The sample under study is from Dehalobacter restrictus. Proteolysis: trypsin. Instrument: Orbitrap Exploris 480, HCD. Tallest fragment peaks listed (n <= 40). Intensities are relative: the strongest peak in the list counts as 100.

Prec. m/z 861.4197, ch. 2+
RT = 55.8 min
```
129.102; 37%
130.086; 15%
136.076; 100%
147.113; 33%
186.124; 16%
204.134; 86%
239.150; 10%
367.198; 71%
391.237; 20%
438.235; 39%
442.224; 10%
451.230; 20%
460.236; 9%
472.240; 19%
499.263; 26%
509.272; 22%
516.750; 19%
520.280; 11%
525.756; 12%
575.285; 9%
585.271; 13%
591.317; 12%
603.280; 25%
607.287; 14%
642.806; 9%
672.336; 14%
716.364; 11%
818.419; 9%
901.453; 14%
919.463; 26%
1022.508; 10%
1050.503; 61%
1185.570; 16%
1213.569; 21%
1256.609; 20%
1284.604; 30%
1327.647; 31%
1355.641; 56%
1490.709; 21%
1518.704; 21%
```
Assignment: VRQDAFTTMYAAYGK
Certainty: confident
Chemical formula: C77H116N20O23S; Intensity explained: 90%; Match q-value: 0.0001; Protein match: Oligopeptidase F (pepF, A0A857DHE3); Location: 212-226; Taxon: Dehalobacter restrictus; Order taken from the database: V1-D4, A5-T7
Peak labels:
129.102 y1-H2O
130.086 y1-NH3
136.076 immonium Y
147.113 y1
186.124 y2-H2O
204.134 y2
239.150 b2-NH3
367.198 y3
438.235 y4
451.230 b8-H2O^2
460.236 b8^2
499.263 b4
509.272 y5
516.750 b9-H2O^2
525.756 b9^2
603.280 y11-H2O^2
607.287 b10^2
642.806 b11^2
672.336 y6
818.419 b7
901.453 b8-H2O
919.463 b8
1022.508 a9
1050.503 b9
1185.570 a10
1213.569 b10
1256.609 a11
1284.604 b11
1327.647 a12
1355.641 b12
1490.709 a13
1518.704 b13